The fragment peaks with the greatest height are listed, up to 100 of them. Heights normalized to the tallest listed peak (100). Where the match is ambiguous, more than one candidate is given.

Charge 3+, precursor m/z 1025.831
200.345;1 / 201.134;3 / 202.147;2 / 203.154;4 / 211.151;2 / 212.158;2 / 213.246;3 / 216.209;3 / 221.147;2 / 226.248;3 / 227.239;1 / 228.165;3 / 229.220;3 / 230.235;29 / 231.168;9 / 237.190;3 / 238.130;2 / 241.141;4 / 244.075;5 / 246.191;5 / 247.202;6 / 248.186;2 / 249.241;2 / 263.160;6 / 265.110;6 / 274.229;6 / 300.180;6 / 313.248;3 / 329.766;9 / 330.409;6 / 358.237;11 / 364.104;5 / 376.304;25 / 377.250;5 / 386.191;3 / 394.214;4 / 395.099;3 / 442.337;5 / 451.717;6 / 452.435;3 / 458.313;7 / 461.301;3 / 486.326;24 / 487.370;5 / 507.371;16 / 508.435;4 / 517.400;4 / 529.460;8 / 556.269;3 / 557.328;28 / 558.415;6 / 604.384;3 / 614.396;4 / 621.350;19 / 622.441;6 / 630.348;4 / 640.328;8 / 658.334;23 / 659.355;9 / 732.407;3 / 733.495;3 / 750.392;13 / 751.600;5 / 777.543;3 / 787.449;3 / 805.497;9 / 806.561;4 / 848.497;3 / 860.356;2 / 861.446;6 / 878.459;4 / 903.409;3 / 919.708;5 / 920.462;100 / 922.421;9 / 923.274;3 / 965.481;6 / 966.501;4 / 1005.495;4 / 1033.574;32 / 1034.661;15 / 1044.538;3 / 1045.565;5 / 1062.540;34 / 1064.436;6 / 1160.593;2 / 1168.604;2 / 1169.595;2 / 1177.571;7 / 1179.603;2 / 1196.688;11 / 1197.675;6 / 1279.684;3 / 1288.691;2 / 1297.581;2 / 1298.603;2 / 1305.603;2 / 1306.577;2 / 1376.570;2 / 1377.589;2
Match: (tmt)-GAQATFDIYTESWAQDPSQENMK(tmt)
Confidence: very strong, 99%
PTMs: a TMT 6/10/11-plex tag on the N-terminus and a TMT 6/10/11-plex tag on K23
Bond coverage: 11 of 22
Protein's organism: Mus musculus
Measured neutral mass: 3074.471 Da
Ion assignments: b2 = 358.237; b4 = 557.328; y3 = 621.350; y4-H2O = 732.407; y4 = 750.392; b6-H2O = 787.449; y5-NH3 = 861.446; y5 = 878.459; b7-NH3 = 903.409; b7 = 920.462; y6 = 965.481; b8 = 1033.574; y7-H2O = 1044.538; y7 = 1062.540; y8 = 1177.571; b9-NH3 = 1179.603; b10-H2O = 1279.684; y9 = 1305.603

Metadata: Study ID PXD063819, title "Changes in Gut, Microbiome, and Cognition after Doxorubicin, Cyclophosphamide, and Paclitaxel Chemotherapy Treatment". Material from Mus musculus was analysed. Digestion enzyme: trypsin. MS used: Orbitrap Eclipse.